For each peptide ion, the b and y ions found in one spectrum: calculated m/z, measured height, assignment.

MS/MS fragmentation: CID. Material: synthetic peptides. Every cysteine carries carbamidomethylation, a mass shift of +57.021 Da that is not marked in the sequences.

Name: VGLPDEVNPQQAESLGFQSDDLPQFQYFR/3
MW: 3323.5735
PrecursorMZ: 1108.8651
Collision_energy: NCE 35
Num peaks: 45
322.19 1 y2
482.26 2 b5
485.25 10 y3
493.25 8 y7++
549.79 1 y8++
611.30 2 b6
613.31 10 y4
664.82 2 y10++
708.33 2 y11++
710.37 16 b7
760.38 10 y5
772.36 4 y12++
824.41 13 b8
845.90 3 y13++
874.41 10 y14++
888.44 3 y6
921.47 2 b9
930.95 3 y15++
974.47 11 y16++
985.49 100 y7
1038.99 7 y17++
1049.53 6 b10
1074.51 9 y18++
1098.57 6 y8
1138.53 3 y19++
1177.58 12 b11
1202.56 2 y20++
1213.60 6 y9
1248.62 8 b12
1251.09 14 y21++
1308.11 23 y22++
1328.63 7 y10
1357.65 7 y23++
1377.66 14 b13
1415.66 11 y11
1422.17 1 y24++
1464.70 6 b14
1479.68 2 y25++
1528.21 2 y26++
1543.72 3 y12
1577.78 22 b15
1634.80 4 b16
1747.81 4 y14
1781.87 4 b17
1909.93 2 b18

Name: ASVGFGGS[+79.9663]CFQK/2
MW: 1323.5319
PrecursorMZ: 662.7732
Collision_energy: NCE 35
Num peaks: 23
258.14 5 b3
275.17 6 y2
315.17 7 b4
403.65 1 y6++
422.24 8 y3
432.16 1 y7++
462.23 27 b5
505.69 8 y8++
519.26 10 b6
534.20 62 y9++
576.28 5 b7
582.27 14 y4
583.74 86 y10++
627.25 16 y11++
743.28 2 b8
749.27 11 y5
806.29 18 y6
863.31 100 y7
1010.38 23 y8
1050.38 6 b10
1067.40 45 y9
1166.47 2 y10
1178.43 17 b11

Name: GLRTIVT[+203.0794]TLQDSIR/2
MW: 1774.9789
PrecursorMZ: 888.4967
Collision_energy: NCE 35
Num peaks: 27
327.21 6 b3
375.24 62 y3
428.26 3 b4
472.77 2 b7++
490.26 3 y4
541.35 3 b5
618.32 2 y5
640.41 8 b6
643.87 3 b10++
674.87 1 y10++
725.39 1 y11++
731.40 6 y6
744.90 3 b12++
801.44 3 b13++
803.44 5 y12++
832.45 16 y7
859.99 10 y13++
944.54 1 b7
1136.58 6 y8
1158.67 1 b9
1235.65 5 y9
1286.73 5 b10
1348.73 7 y10
1401.76 100 b11
1449.78 19 y11
1488.79 4 b12
1601.87 12 b13

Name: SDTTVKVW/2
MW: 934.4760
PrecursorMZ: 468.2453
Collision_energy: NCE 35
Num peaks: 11
203.07 38 b2
205.10 69 y1
304.17 46 y2
367.22 38 y6++
405.16 15 b4
432.26 46 y3
504.23 23 b5
531.33 69 y4
632.33 62 b6
731.39 100 b7
733.42 85 y6

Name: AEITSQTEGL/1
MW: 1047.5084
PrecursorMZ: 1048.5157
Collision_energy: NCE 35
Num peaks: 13
314.17 3 b3
415.22 9 b4
419.21 5 y4
502.25 5 b5
547.27 25 y5
630.31 37 b6
634.30 24 y6
731.36 46 b7
735.35 26 y7
848.44 22 y8
860.40 100 b8
917.42 47 b9
977.48 2 y9